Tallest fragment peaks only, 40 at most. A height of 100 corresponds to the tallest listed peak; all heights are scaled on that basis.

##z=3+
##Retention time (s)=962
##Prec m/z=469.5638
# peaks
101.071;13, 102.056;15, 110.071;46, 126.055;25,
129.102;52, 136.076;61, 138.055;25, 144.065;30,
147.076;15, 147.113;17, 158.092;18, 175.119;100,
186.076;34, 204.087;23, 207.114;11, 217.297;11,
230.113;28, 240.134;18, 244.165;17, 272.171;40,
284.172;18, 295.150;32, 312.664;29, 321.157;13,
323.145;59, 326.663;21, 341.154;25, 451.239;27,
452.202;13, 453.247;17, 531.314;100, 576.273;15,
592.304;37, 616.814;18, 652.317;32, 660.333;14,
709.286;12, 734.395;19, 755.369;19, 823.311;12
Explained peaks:
- 175.12: y1
- 136.08: imm(Y)
- 110.07: imm(H)
- 592.30: y5
- 652.32: b6
- 326.66: b6^2
- 755.37: y6
- 616.81: y10^2
- 158.09: y1-NH3
- 147.08: a2
- 660.33: y11^2
- 101.07: imm(Q)
Sequence: SSSRPHYSQTTR 90%
Modified residues: none | Monoisotopic mass: 1405.6698 Da | Precursor error: -0.2 ppm | Bond coverage: 5 of 11 | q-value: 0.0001 | Protein: Glutamate receptor-interacting protein 1 (GRIP1, Q9Y3R0) | Order not shown by the fragments: S3-H6, S8-T11

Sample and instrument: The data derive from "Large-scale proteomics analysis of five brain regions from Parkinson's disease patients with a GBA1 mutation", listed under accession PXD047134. Source species: Homo sapiens. The sample: material: brain tissue; clinical group: idiopathic Parkinson's disease. Digest: trypsin. The instrument in this experiment was Q Exactive HF; ions were fragmented by HCD.